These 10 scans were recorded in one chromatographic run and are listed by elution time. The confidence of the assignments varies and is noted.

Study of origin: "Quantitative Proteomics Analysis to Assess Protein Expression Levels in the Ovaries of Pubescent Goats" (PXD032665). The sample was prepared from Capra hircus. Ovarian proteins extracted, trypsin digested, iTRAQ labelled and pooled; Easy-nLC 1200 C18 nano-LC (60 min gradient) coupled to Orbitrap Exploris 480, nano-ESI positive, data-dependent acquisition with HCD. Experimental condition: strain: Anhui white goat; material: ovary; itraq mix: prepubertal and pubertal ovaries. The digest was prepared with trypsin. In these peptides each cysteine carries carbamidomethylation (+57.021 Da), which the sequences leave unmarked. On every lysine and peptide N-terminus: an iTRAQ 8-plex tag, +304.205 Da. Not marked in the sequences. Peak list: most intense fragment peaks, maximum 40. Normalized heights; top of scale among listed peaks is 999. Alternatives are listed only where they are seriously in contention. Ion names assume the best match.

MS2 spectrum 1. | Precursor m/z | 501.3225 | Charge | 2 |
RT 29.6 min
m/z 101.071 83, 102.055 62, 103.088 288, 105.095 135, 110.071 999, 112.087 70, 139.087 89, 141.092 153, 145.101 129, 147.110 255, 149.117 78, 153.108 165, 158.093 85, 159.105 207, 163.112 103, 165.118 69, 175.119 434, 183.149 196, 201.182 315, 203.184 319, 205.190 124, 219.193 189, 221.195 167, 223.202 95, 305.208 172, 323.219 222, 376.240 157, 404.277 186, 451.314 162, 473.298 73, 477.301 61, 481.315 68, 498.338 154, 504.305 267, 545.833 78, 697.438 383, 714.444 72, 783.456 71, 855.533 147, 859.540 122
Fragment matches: nothing assigned
Top hit: no reliable match

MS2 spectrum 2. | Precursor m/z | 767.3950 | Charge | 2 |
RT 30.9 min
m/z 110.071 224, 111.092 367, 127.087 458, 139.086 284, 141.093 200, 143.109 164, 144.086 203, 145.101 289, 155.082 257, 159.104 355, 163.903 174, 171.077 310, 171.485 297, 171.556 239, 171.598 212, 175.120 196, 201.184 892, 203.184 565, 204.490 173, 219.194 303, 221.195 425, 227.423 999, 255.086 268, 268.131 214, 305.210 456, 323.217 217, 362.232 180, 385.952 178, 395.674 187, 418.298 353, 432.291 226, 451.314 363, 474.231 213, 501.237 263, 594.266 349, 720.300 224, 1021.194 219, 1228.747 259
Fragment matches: nothing assigned
Top hit: not identified

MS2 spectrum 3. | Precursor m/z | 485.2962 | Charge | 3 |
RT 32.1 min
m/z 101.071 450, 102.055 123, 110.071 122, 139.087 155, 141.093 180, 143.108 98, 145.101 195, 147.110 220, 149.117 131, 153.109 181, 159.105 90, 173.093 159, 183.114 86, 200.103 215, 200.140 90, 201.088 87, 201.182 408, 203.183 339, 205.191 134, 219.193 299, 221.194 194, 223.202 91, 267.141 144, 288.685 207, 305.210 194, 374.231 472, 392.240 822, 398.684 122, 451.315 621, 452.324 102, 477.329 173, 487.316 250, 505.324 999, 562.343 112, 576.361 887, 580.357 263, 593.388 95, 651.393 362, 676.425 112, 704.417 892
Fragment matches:
b2: 505.32
b4: 704.42
b3: 576.36
b1: 392.24
y1: 451.32
immonium Q: 101.07
y3: 651.39
y2: 580.36
b2-H2O: 487.32
internal-AQ: 200.10
whole tag: 305.21
a2: 477.33
immonium E: 102.06
a4: 676.43
y2-H2O: 562.34
Top hit: SIAQVAEK 98%
Mods: only the fixed ones; Theoretical neutral mass: 1452.8762 Da

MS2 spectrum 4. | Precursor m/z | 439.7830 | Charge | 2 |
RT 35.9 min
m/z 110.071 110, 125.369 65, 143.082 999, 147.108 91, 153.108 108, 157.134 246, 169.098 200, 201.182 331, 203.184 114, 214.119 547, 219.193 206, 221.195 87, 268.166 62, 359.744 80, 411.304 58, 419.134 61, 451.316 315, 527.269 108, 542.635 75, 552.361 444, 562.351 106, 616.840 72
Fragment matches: nothing assigned
Top hit: no reliable match

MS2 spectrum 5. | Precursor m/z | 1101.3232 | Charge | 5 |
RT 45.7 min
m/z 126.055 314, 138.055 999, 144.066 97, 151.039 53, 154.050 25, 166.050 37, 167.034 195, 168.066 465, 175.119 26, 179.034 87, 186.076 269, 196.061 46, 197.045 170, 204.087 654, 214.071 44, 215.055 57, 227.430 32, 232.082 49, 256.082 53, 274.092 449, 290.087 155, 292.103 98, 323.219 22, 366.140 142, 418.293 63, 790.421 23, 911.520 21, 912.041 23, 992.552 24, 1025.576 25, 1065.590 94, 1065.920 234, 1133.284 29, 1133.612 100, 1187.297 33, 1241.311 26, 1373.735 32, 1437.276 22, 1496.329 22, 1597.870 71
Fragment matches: nothing assigned
Top hit: no reliable match

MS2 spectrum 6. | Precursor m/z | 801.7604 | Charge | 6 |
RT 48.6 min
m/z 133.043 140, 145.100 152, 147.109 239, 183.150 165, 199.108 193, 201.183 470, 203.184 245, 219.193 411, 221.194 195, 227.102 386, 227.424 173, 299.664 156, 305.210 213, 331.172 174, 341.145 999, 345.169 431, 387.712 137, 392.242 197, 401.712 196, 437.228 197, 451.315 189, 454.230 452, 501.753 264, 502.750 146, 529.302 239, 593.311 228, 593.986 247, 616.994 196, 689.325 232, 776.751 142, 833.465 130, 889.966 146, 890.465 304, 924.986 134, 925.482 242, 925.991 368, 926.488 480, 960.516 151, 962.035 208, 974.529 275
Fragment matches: nothing assigned
Top hit: none found

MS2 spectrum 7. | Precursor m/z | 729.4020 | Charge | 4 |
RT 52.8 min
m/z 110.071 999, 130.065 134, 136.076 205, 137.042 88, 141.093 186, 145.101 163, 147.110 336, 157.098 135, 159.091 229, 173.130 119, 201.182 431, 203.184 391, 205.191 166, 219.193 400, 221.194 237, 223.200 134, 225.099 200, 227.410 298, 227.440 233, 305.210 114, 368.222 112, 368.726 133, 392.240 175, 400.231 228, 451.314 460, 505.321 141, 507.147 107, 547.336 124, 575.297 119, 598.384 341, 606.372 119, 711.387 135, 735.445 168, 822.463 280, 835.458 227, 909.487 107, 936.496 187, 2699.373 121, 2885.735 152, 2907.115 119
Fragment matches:
immonium H: 110.07
y1: 451.31
y2: 598.38
b5: 822.46
immonium W: 159.09
b9²⁺: 835.46
immonium Y: 136.08
internal-SH: 225.10
b6: 936.50
b1: 392.24
y3: 735.45
b2: 505.32
b3: 606.37
whole tag: 305.21
y3²⁺: 368.22
Top hit: SITTDNWKDFLYSHFK 98%
Mods: only the fixed ones; Theoretical neutral mass: 2913.5793 Da

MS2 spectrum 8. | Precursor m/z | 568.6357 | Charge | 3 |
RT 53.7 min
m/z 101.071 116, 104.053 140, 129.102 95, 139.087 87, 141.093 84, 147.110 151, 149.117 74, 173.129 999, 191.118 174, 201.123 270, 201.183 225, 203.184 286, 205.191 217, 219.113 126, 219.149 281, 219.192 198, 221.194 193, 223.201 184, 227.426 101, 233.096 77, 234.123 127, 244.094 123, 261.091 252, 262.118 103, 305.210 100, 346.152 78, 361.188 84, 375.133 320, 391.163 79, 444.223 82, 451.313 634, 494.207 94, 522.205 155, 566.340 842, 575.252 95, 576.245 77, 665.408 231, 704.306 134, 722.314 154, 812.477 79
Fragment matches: nothing assigned
Top hit: not identified

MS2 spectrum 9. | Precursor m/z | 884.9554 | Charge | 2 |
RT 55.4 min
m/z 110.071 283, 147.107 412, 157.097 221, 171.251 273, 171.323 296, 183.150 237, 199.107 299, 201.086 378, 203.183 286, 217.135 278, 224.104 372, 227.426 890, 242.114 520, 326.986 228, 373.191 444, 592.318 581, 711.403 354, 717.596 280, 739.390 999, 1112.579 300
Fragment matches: nothing assigned
Top hit: no confident match

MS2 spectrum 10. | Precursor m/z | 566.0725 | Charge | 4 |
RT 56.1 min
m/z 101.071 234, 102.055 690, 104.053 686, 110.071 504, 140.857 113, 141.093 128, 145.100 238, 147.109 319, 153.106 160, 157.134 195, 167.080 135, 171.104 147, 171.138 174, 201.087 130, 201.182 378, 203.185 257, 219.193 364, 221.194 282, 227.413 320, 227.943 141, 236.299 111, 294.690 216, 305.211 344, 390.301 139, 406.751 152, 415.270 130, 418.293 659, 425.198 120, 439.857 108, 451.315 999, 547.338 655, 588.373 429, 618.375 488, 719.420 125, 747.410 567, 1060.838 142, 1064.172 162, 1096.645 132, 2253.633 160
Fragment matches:
y1: 451.32
immonium E: 102.06
immonium M: 104.05
b1: 418.29
b2: 547.34
b4: 747.41
immonium H: 110.07
b3: 618.38
y2: 588.37
whole tag: 305.21
immonium Q: 101.07
y2²⁺: 294.69
y4-NH3²⁺: 406.75
a1: 390.30
internal-EA: 201.09
y4²⁺: 415.27
a4: 719.42
Top hit: LEAEMQELAIQLHK 90%
Mods: only the fixed ones; Theoretical neutral mass: 2260.2711 Da